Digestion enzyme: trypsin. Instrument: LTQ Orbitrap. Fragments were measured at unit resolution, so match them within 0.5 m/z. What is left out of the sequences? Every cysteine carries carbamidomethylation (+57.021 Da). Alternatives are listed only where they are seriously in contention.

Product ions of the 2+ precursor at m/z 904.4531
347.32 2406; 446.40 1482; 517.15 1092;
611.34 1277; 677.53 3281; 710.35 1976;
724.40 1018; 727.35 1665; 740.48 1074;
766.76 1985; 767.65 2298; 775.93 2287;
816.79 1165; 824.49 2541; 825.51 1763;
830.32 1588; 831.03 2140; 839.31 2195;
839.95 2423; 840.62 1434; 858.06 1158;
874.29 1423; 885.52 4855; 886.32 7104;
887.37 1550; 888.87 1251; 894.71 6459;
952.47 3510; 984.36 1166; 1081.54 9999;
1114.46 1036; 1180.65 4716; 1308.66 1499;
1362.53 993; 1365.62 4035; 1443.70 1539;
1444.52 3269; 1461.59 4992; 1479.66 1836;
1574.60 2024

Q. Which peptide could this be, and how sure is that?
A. SAVANGQVEQFCAVLSK
Conf.: confident
Next best: none in contention

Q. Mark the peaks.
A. 347.32: y3, 446.40: y4, 517.15: y5, 677.53: y6, 824.49: y7, 952.47: y8, 1081.54: y9, 1180.65: y10, 1308.66: y11, 1365.62: y12, 1479.66: y13, 740.48: y13²⁺, 775.93: y14²⁺, 727.35: b8, 984.36: b10, 1362.53: b13, 1461.59: b14, 1574.60: b15, 611.34: b7-NH3, 710.35: b8-NH3, 839.31: b9-NH3, 1114.46: b11-NH3, 1443.70: b14-H2O